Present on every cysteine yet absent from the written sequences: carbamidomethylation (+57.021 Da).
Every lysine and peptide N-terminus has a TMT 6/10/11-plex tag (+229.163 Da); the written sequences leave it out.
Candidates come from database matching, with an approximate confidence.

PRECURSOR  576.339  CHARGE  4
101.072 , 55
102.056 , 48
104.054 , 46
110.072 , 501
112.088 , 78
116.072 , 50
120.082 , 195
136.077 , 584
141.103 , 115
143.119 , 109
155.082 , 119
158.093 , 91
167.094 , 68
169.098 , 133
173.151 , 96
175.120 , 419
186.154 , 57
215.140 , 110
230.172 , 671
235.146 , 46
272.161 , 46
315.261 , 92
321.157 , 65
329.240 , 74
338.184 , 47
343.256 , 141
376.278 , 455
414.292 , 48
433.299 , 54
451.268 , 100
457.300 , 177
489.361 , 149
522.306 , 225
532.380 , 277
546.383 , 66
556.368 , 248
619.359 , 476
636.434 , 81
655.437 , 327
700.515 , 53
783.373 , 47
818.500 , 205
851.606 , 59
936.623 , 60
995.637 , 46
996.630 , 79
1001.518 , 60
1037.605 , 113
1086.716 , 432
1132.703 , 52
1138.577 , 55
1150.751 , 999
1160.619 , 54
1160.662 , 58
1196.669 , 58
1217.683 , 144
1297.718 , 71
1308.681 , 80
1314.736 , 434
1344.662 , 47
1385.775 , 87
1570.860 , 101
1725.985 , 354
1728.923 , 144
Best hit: VQVVYVAPGNGGTALDKR
ID confidence: very high
PTMs: only the fixed ones; Calculated monoisotopic mass: 2301.3211 Da; Source protein: Phosphoribosylamine--glycine ligase (purD, Q0KD60); Species: Cupriavidus necator; Observed mass: 2301.327 Da; Residues the ladder does not order: N10-D16
Fragment matches:
mz,ion
175.120,y1
532.380,y2
1160.662,y9
1217.683,y10
1314.736,y11
1385.775,y12
329.240,b1
457.300,b2
556.368,b3
655.437,b4
818.500,b5
158.093,y1-NH3
1297.718,y11-NH3
101.072,imm. Q
112.088,imm. R-NH3
136.077,imm. Y
230.172,intact tag

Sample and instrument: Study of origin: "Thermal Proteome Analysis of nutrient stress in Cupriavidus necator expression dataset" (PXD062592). Sample from Cupriavidus necator H16. Sample conditions: strain: H16; material: cells. Protein digestion was performed with trypsin. Spectra were acquired on Q Exactive. Where isotope peaks gave a fragment's charge, it was converted to its singly charged m/z.